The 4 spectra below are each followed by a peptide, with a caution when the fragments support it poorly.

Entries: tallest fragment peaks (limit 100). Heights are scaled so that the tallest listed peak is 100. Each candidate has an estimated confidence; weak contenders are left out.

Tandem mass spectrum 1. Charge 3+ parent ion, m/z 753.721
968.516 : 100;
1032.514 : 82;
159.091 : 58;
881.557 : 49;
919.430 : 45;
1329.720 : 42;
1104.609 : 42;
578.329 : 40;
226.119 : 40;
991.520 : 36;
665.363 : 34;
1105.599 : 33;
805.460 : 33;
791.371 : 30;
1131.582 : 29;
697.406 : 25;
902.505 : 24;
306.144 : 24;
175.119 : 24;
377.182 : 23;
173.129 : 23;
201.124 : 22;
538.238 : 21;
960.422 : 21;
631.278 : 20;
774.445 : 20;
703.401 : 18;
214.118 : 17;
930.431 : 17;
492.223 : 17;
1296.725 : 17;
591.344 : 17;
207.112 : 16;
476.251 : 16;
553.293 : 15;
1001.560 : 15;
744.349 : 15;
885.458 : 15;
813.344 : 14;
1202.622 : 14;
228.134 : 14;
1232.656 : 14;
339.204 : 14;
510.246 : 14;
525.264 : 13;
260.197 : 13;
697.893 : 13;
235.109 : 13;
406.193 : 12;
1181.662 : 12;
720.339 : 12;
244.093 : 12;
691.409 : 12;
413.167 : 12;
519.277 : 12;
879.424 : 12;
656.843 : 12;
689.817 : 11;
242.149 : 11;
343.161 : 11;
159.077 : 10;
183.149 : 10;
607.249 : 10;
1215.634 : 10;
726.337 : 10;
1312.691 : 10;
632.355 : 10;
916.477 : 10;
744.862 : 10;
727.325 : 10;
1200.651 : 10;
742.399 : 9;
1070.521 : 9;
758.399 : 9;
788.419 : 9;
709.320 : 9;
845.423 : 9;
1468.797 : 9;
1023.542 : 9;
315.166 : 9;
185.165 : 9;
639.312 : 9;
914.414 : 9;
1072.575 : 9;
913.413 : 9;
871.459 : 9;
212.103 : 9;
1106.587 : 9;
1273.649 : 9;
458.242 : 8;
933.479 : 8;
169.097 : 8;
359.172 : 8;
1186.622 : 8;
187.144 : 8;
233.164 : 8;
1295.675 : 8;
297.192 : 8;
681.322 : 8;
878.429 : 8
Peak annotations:
imm W: 159.091
b2: 214.118
y2: 260.197
a3: 315.166
internal PQL: 339.204
b3: 343.161
b4-NH3: 413.167
internal PQLE[+57.0215]: 525.264
y5: 578.329
internal PQLE[+57.0215]N: 639.312
y11-NH3++: 656.843
y11++: 665.363
y6: 691.409
b7-H2O: 726.337
b7-NH3: 727.325
b7: 744.349
y12++: 758.399
y7-NH3: 788.419
y7: 805.460
b8-NH3: 913.413
b8-NH3 isotope: 914.414
b8: 930.431
y8: 991.520
y9: 1104.609
y10-NH3: 1215.634
y10: 1232.656
y11-NH3: 1312.691
y11: 1329.720
Possible peptides:
1) VNESSLNWPQLE[+57.0215]NIGNFIK	very likely
Formula: C101H155N27O32
From protein: Calponin-3 (CNN3, Q15417)
Position in protein: 73-91
Measured neutral mass: 2258.141 Da
Order not fixed by the main ion series: V1-N2, S4-N7, G15-F17, I18-K19

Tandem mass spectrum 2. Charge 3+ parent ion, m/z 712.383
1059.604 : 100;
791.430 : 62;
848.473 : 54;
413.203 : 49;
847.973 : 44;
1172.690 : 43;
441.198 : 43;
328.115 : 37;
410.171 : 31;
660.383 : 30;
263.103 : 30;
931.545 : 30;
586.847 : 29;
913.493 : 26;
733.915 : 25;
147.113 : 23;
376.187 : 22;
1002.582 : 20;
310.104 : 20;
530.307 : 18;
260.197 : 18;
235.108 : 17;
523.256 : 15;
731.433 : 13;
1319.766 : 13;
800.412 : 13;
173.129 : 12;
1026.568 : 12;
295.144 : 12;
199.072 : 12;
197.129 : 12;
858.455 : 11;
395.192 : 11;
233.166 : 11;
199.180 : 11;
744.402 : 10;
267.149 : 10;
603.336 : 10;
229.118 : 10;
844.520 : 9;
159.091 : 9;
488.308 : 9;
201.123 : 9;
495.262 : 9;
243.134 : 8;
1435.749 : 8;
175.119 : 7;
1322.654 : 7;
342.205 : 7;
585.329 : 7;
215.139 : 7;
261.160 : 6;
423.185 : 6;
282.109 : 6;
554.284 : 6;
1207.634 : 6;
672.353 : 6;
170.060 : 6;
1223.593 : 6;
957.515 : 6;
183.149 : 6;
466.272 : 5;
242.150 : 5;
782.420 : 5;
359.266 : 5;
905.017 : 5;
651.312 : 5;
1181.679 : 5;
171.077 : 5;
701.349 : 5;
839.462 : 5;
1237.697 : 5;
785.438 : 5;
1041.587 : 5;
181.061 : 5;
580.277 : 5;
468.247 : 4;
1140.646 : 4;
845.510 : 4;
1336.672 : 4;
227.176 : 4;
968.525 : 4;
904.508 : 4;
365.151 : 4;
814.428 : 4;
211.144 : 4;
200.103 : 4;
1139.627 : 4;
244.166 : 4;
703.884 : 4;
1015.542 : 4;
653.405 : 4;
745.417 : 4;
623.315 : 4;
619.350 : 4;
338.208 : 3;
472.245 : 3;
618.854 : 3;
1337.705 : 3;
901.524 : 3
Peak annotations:
y1: 147.113
a2: 171.077
internal SL-CO: 173.129
b2-H2O: 181.061
b2: 199.072
internal II-CO: 199.180
internal SL: 201.123
internal EI-CO: 215.139
internal II: 227.176
internal ID: 229.118
internal FL-CO: 233.166
internal DF-CO: 235.108
internal LGA: 242.150
internal EI: 243.134
y2: 260.197
internal FL: 261.160
internal DF: 263.103
internal FF-CO: 267.149
internal FF: 295.144
b3-H2O: 310.104
b3: 328.115
internal IID: 342.205
y3: 359.266
internal IDF: 376.187
internal DFF: 410.171
a4: 413.203
b4-H2O: 423.185
b4: 441.198
y8++: 466.272
y4: 488.308
internal IDFF: 523.256
y10++: 530.307
b5: 554.284
y5-H2O: 585.329
y11++: 586.847
y5: 603.336
y12++: 660.383
y6: 731.433
y13++: 733.915
y14-H2O++: 782.420
y14++: 791.430
y15-NH3++: 839.462
y7: 844.520
y15++: 847.973
y15++ isotope: 848.473
y16++: 904.508
y16++ isotope: 905.017
y8: 931.545
y9: 1002.582
y10-H2O: 1041.587
y10: 1059.604
y11: 1172.690
y12: 1319.766
Possible peptides:
1) [-18.0106]-ESEIIDFFLGASLKDEVLK	likely
Measured neutral mass: 2134.127 Da

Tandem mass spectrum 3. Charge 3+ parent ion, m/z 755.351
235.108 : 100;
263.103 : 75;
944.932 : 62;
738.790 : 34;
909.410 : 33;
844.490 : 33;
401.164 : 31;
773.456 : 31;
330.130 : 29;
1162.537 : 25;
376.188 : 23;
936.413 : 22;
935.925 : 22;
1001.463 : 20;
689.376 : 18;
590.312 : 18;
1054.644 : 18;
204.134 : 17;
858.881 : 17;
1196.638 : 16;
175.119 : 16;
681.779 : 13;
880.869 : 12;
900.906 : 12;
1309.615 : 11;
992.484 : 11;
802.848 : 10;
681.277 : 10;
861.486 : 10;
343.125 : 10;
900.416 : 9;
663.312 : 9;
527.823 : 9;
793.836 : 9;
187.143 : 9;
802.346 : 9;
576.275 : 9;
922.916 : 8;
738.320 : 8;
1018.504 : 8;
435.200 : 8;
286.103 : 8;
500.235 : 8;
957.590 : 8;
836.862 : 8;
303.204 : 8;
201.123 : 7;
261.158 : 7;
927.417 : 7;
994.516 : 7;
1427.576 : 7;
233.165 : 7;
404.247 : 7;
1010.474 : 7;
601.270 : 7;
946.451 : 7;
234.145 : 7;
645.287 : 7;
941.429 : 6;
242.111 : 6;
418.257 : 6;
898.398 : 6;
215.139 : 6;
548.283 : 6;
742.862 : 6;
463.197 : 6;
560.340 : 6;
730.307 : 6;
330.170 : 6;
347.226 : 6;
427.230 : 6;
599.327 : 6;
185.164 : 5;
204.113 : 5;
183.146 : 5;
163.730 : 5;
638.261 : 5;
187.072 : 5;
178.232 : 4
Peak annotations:
internal GE: 187.072
internal TL-CO: 187.143
internal TV: 201.123
y2: 204.134
internal TL: 215.139
internal FI-CO: 233.165
a2: 235.108
internal FI: 261.158
b2: 263.103
y3: 303.204
internal DDV: 330.130
b3: 376.188
y4: 404.247
y6: 590.312
y7: 689.376
y15-NH3++: 793.836
y15++: 802.346
y15++ isotope: 802.848
y16++: 858.881
y17-H2O++: 900.416
y17-NH3++: 900.906
y17++: 909.410
y18-H2O++: 935.925
y18-NH3++: 936.413
y18++: 944.932
y19-H2O++: 992.484
y19++: 1001.463
y10: 1018.504
Possible peptides:
1) DFIATLEAEAFDDVVGETVGK with a calcium ion in place of two protons (+37.947 Da); the site is not settled	very likely
From protein: Microtubule-associated protein 4 (MAP4, P27816)
Position in protein: 24-44
Measured neutral mass: 2263.031 Da

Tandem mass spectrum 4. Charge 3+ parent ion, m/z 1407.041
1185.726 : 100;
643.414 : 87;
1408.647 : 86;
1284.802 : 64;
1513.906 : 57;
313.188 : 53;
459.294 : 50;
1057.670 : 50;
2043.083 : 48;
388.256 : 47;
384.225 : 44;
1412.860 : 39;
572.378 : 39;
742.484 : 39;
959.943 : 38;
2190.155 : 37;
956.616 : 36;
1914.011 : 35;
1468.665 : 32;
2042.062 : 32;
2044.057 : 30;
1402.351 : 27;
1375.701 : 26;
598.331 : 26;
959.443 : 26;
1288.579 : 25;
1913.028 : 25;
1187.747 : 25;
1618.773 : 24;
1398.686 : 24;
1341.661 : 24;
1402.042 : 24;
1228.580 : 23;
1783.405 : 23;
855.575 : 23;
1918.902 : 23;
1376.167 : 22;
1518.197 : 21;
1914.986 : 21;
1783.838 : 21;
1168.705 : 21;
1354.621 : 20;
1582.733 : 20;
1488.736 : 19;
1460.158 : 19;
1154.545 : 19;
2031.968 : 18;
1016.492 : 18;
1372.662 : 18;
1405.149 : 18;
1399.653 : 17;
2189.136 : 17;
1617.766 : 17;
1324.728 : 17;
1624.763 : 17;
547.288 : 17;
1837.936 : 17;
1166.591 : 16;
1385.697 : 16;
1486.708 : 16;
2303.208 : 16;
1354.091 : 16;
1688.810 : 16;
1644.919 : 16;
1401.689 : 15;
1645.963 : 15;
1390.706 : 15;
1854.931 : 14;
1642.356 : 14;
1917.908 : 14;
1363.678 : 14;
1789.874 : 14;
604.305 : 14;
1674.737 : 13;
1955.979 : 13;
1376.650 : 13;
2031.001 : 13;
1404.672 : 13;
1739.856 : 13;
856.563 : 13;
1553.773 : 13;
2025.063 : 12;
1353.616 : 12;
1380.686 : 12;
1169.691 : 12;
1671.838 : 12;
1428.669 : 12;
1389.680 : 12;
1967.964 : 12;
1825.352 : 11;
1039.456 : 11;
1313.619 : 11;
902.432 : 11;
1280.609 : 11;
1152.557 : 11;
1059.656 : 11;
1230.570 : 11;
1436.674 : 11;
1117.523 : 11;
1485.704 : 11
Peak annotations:
b3: 313.188
b4: 384.225
y4: 388.256
y5: 459.294
b5: 547.288
y6: 572.378
b6: 604.305
y7: 643.414
y8: 742.484
y9: 855.575
y10: 956.616
b17++: 959.443
b17++ isotope: 959.943
y11: 1057.670
y12-NH3: 1168.705
y12: 1185.726
b11: 1228.580
y13: 1284.802
b12: 1341.661
b24++: 1353.616
prec-CH4SO+++: 1385.697
y14: 1412.860
b13: 1488.736
y15: 1513.906
y29++: 1553.773
b14: 1617.766
b14 isotope: 1618.773
y16: 1644.919
b15: 1688.810
y19: 1913.028
b17: 1917.908
b17 isotope: 1918.902
y20-NH3: 2025.063
y20: 2042.062
y20 isotope: 2043.083
y21: 2189.136
y21 isotope: 2190.155
Possible peptides:
1) AIQAYGM[+15.9949]KPHDIFEANDLFEN[-17.0265]GNMTQVQTTLVALAGLAK	long shot
2) AIQAYGM[+15.9949]KPHDIFEANDLFENGN[-17.0265]MTQVQTTLVALAGLAK	long shot
Measured neutral mass: 4218.101 Da

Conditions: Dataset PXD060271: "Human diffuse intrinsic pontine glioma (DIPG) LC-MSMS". The biological source of the sample is Homo sapiens. The protease here was trypsin. Instrument: Q Exactive HF (fragmentation by HCD).